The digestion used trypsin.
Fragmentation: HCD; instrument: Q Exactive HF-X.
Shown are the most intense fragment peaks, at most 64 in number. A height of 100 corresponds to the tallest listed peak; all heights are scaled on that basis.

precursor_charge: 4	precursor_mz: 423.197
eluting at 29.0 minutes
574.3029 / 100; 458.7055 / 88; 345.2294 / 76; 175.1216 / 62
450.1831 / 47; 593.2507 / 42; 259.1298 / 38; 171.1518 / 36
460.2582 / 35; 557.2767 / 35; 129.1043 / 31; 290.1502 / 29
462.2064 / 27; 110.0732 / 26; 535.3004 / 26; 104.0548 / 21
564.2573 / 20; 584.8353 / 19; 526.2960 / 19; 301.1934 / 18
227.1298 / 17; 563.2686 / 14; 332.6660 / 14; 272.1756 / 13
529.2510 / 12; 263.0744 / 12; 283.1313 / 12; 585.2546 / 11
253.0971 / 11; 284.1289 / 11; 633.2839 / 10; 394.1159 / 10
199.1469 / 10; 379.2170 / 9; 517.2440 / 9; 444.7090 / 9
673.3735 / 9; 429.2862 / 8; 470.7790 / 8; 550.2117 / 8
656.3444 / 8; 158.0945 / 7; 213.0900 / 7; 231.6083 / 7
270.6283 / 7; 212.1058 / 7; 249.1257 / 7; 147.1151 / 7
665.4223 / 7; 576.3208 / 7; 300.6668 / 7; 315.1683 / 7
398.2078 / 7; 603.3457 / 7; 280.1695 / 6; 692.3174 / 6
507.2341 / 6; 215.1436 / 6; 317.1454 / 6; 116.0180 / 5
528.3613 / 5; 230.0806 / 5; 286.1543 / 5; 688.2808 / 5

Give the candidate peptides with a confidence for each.
HDVGSHPDAPNLC(cam)DR
Estimated probability: 99%

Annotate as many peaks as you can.
- 110.0732: immonium H
- 158.0945: y1-NH3
- 175.1216: y1
- 253.0971: b2
- 284.1289: internal PDA
- 290.1502: y2
- 317.1454: b6(2+)
- 450.1831: y3
- 458.7055: b9(2+)
- 507.2341: b10(2+)
- 529.2510: y9(2+)
- 563.2686: y4
- 564.2573: b11(2+)
- 633.2839: b6
Likely interfering peptide: VVEFQHVKPGK (3+), giving y1 147.1151, b2 199.1469, y3 301.1934, y4 429.2862, y5 528.3613, y6 665.4223